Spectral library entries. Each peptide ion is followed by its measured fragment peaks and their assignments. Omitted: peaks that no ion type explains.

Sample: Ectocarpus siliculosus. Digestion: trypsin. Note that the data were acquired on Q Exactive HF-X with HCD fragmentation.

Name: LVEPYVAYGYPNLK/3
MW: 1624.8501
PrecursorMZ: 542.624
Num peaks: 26
129.103 20 y1-H2O
130.087 6 y1-NH3
136.076 100 imm. Y
147.113 10 y1
185.165 19 a2
207.113 9 int AY-CO
212.103 14 int PN
213.160 14 b2
233.129 13 int PY-CO
235.108 11 int AY
260.198 5 y2
261.124 16 int PY
325.187 10 int PNL
342.204 5 b3
360.193 11 int PYV
431.228 6 int PYVA
454.268 5 y4-NH3
471.293 48 y4
574.327 4 a5
602.318 10 b5
634.357 8 y5
691.378 30 y6
701.386 6 b6
772.429 5 b7
854.440 16 y7
925.479 10 y8
Probability correct: 0.99